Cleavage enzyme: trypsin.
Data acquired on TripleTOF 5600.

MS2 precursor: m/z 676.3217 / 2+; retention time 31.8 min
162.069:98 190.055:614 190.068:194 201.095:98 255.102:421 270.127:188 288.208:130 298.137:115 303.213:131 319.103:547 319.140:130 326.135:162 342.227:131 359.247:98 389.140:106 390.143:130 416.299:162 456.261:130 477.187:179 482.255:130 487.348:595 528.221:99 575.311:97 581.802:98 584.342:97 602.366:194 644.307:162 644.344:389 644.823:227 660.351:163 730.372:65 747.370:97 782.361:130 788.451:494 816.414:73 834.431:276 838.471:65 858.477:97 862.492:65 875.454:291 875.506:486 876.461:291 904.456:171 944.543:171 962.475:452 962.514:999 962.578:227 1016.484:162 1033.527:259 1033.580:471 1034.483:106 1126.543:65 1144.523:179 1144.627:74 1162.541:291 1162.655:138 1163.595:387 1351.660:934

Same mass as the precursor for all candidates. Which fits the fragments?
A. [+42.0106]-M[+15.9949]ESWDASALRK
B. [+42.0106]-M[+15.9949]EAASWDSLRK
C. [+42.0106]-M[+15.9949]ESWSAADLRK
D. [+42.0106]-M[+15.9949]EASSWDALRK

Best fit: D
Match counts for b and y ions: 8 for A, 9 for B, 8 for C and 13 for D.

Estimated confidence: 99%
Fragment assignments: b(1) = 190.055, b(2)-CH4SO = 255.102, y(2) = 303.213, b(2) = 319.103, b(3)-CH4SO = 326.135, b(3) = 390.143, y(3) = 416.299, int DALR = 456.261, b(4) = 477.187, y(4) = 487.348, y(10) 2+ = 581.802, y(5)-H2O = 584.342, y(5) = 602.366, y(6) = 788.451, y(7)-NH3 = 858.477, y(7) = 875.454, y(7) 13C = 876.461, y(8) = 962.514, y(9)-NH3 = 1016.484, y(9) = 1033.527, y(10)-H2O = 1144.627, y(10) = 1162.541